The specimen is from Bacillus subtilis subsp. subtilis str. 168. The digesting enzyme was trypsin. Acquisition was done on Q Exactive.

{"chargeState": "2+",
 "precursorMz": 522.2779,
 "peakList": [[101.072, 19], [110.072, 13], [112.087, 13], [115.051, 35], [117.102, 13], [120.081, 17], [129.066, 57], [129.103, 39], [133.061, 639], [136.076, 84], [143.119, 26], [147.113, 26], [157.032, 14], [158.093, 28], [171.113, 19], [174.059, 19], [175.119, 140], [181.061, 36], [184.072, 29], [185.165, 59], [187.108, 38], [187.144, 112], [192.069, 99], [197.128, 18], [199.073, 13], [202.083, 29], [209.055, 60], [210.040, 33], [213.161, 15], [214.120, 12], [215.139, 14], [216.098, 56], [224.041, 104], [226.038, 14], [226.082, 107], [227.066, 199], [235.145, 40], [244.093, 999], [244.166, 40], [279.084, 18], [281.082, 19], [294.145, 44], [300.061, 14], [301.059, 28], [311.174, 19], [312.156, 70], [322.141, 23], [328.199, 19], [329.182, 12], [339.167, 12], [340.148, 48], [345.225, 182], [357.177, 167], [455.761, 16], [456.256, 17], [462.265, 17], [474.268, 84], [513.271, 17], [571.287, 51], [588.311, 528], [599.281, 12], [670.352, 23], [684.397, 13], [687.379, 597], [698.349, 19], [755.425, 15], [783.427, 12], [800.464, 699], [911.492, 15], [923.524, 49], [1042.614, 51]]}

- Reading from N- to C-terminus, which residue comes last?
  Arginine, written R.

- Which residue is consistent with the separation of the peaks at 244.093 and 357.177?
  Gap of 113.084 observed, consistent with residue mass 113.084 for leucine or isoleucine (L/I).

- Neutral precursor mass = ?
  In daltons, 1042.541, from (m/z − 1.00728) × 2.

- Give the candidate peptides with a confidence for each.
  DQLVNEGIR
Conf.: 99%

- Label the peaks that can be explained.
  m/z 101.072: immonium Q
m/z 112.087: immonium R-NH3
m/z 143.119: internal GI-CO
m/z 158.093: y1-NH3+
m/z 171.113: internal GI
m/z 175.119: y1+
m/z 185.165: internal LV-CO
m/z 213.161: internal LV
m/z 214.120: internal VN
m/z 216.098: a2+
m/z 226.082: b2-H2O+
m/z 227.066: b2-NH3+
m/z 244.093: b2+
m/z 328.199: y3-NH3+
m/z 329.182: a3+
m/z 339.167: b3-H2O+
m/z 340.148: b3-NH3+
m/z 345.225: y3+
m/z 357.177: b3+
m/z 455.761: y8-H2O++
m/z 456.256: y4-H2O+
m/z 474.268: y4+
m/z 513.271: parent-H2O++
m/z 571.287: y5-NH3+
m/z 588.311: y5+
m/z 670.352: y6-NH3+
m/z 687.379: y6+
m/z 800.464: y7+
m/z 911.492: y8-NH3+

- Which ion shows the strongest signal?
  The ion at m/z 244.093 is b2+, corresponding to the first 2 residues (DQ), charge 1+.

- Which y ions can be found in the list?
  y1, y3, y4, y5, y6 and y7.

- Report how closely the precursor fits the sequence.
  The theoretical value, m/z 522.2776, yields a relative error of +0.5 ppm.